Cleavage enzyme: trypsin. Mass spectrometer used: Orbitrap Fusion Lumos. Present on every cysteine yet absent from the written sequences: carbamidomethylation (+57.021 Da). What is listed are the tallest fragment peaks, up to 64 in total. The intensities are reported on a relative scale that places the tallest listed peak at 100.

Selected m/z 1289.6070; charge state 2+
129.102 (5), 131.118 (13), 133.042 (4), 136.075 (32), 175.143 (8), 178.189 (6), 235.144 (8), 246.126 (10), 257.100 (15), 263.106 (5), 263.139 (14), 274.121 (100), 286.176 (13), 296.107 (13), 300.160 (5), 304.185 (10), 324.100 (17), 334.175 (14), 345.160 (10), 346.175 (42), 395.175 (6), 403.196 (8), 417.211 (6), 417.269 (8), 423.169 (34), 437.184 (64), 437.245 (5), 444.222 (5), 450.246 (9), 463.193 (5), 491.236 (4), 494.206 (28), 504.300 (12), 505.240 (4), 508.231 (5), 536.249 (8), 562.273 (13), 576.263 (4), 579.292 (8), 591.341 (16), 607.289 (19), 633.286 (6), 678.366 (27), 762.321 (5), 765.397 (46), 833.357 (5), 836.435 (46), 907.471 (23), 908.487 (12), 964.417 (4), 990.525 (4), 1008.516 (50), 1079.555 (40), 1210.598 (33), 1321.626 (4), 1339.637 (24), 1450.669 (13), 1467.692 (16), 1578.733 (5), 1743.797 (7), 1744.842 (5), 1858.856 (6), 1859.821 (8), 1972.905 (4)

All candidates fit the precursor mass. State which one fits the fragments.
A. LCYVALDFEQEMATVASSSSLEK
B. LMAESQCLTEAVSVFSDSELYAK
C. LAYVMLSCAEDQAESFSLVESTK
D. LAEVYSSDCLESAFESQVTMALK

Option A: LCYVALDFEQEMATVASSSSLEK.

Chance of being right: 0.95
Assigned peaks: 907.471 -> y9 | 1008.516 -> y10 +T | 1079.555 -> y11 +A | 1210.598 -> y12 +M | 1339.637 -> y13 +E | 1467.692 -> y14 +Q | 1743.797 -> y16 +FE | 274.121 -> b2 +LC | 437.184 -> b3 +Y | 536.249 -> b4 +V | 607.289 -> b5 +A | 129.102 -> y1-H2O | 1321.626 -> y13-H2O | 1450.669 -> y14-NH3 | 1578.733 -> y15-H2O | 246.126 -> a2 | 579.292 -> a5 | 235.144 -> int(YV-CO) | 263.139 -> int(YV) | 296.107 -> int(CY-CO) | 324.100 -> int(CY) | 334.175 -> int(YVA) | 403.196 -> int(MATV) | 423.169 -> int(CYV) | 494.206 -> int(CYVA) | 133.042 -> imm. C(cam) | 136.075 -> imm. Y